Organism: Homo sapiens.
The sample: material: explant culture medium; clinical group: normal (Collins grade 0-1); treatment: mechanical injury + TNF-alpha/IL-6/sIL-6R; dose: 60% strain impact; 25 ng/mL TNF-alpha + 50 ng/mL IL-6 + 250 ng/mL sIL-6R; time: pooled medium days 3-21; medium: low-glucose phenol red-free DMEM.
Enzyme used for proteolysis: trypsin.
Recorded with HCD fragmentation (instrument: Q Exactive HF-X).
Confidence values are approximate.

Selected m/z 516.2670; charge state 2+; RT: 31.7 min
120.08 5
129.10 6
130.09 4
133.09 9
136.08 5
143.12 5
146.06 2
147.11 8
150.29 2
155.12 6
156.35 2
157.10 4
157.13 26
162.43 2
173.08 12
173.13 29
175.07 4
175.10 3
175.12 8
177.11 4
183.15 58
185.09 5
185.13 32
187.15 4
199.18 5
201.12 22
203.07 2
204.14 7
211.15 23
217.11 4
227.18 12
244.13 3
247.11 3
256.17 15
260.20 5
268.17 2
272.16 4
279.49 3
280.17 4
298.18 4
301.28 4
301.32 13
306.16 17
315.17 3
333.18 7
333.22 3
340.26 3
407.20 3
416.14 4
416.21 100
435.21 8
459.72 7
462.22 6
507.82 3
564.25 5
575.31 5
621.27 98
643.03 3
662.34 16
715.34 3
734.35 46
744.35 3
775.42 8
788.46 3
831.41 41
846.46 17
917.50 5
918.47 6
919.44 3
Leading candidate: LSPLGEEMR
Match probability: 99%
PTMs: none
Calculated mass: 1030.5117 Da
Mass error: +7.5 ppm
Backbone bonds with an ion: 8 of 8
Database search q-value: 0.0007
Order not fixed by the main ion series: none
Interpreted peaks:
157.10,SP-CO internal
173.13,a2
175.12,y1
183.15,PL-CO internal
185.09,SP internal
201.12,b2
211.15,PL internal
268.17,PLG internal
280.17,b3-H2O
298.18,b3
306.16,y2
407.20,y7-H2O(2+)
416.21,y7(2+)
435.21,y3
459.72,y8(2+)
564.25,y4
621.27,y5
734.35,y6
831.41,y7
Apparently also in the isolation window: LAALSIEEGK [z=2] - y1 147.11, b2 185.13, y2 204.14, b3 256.17, y3 333.18, y4 462.22, y5 575.31, y8 846.46, y9 917.50